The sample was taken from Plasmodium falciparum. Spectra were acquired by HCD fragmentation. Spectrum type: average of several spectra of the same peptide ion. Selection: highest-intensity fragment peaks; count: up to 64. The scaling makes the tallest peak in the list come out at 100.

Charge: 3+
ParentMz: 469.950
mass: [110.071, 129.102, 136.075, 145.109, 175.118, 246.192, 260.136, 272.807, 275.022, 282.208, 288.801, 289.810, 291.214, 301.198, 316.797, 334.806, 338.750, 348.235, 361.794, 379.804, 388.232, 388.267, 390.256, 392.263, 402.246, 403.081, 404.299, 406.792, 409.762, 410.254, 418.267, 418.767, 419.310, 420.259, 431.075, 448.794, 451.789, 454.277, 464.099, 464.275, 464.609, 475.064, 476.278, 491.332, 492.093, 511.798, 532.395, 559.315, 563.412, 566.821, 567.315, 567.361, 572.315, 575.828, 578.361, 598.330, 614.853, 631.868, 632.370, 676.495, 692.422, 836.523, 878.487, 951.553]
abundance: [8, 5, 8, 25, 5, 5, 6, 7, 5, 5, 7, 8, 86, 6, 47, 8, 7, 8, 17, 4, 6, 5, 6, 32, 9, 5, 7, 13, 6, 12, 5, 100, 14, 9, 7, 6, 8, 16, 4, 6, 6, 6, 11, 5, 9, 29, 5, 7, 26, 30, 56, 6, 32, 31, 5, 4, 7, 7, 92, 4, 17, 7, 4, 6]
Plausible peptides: {"[+144.1021]-IQADC[+57.0215]IK[+144.1021]K[+144.1021]": "high, 99%"}
Calculated mass: 1406.8281 Da
Backbone bonds with an ion: 7 of 7
Residues the ladder does not order: none
Matched peaks: 291.214: y(1) | 563.412: y(2) | 282.208: y(2)(2+) | 676.495: y(3) | 338.750: y(3)(2+) | 836.523: y(4) | 418.767: y(4)(2+) | 951.553: y(5) | 476.278: y(5)(2+) | 511.798: y(6)(2+) | 575.828: y(7)(2+) | 572.315: b(4) | 559.315: b(7)(2+) | 410.254: y(4)-NH3(2+) | 566.821: y(7)-H2O(2+) | 567.315: y(7)-NH3(2+) | 464.275: p-NH3(3+) | 145.109: cleaved tag | 464.609: p-NH3(3+)+i